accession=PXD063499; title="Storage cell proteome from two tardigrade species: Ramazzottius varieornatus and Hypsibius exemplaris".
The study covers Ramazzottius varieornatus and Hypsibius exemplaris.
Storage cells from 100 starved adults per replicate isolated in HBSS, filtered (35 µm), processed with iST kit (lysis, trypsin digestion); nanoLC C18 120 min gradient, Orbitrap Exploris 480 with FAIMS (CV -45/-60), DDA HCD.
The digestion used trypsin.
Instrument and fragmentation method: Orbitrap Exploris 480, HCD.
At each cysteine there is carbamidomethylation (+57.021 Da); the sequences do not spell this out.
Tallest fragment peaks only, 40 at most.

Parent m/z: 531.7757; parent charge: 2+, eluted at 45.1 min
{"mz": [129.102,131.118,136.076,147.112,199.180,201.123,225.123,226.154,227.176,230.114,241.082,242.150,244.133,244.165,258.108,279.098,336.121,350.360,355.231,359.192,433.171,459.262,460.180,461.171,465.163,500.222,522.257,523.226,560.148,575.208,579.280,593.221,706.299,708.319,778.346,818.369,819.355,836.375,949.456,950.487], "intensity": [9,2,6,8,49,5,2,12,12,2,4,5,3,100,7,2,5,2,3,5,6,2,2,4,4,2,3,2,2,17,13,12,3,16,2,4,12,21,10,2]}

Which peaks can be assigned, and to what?
147.112 (y1), 244.165 (y2), 359.192 (y3), 522.257 (y4), 579.280 (y5), 708.319 (y6), 836.375 (y7), 949.456 (y8), 227.176 (b2), 355.231 (b3), 129.102 (y1-H2O), 226.154 (y2-H2O), 818.369 (y7-H2O), 819.355 (y7-NH3), 199.180 (a2), 230.114 (internal-QE-CO), 242.150 (internal-LQ), 258.108 (internal-QE), 279.098 (internal-YD), 336.121 (internal-GYD), 433.171 (internal-GYDP), 465.163 (internal-EGYD), 136.076 (imm. Y)

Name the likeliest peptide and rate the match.
LLQEGYDPK
Conf.: 99%
Alternatives: none

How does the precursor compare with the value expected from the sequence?
Error in ppm: -2.3 (calculated m/z 531.7769).